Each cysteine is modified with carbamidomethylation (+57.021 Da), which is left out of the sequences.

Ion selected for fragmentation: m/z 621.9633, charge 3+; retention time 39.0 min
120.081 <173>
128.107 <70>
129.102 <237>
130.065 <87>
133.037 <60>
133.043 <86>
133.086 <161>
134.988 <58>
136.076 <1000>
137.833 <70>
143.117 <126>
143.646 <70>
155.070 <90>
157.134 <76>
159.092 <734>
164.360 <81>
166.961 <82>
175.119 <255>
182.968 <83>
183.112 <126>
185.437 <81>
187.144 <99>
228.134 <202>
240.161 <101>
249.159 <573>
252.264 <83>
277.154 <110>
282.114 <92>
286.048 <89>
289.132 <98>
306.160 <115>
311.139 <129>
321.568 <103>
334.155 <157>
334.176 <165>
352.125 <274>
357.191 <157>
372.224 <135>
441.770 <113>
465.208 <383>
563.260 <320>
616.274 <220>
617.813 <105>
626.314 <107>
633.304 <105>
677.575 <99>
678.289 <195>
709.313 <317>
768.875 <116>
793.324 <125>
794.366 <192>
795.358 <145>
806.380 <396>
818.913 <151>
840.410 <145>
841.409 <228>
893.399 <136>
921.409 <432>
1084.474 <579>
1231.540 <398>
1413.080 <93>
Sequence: IYGIWFYDKDECVR - 99%
Modifications: only the fixed ones
Chemical formula: C87H122N20O24S
Error: +1.0 ppm
Bonds covered: 10 of 13
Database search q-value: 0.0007
Order taken from the database: I1-Y2, E11-V13
Peak labels:
m/z 120.081: imm(F)
m/z 133.043: imm(C(cam))
m/z 136.076: imm(Y)
m/z 159.092: imm(W)
m/z 175.119: y1+
m/z 249.159: a2+
m/z 277.154: b2+
m/z 306.160: WF-CO internal
m/z 311.139: FY internal
m/z 334.155: WF internal
m/z 334.176: b3+
m/z 357.191: GIW internal
m/z 563.260: y4+
m/z 616.274: y9++
m/z 678.289: y5+
m/z 709.313: y10++
m/z 794.366: y12++
m/z 806.380: y6+
m/z 921.409: y7+
m/z 1084.474: y8+
m/z 1231.540: y9+

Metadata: The protein sample was treated with trypsin for digestion. The instrument in this experiment was Orbitrap Fusion.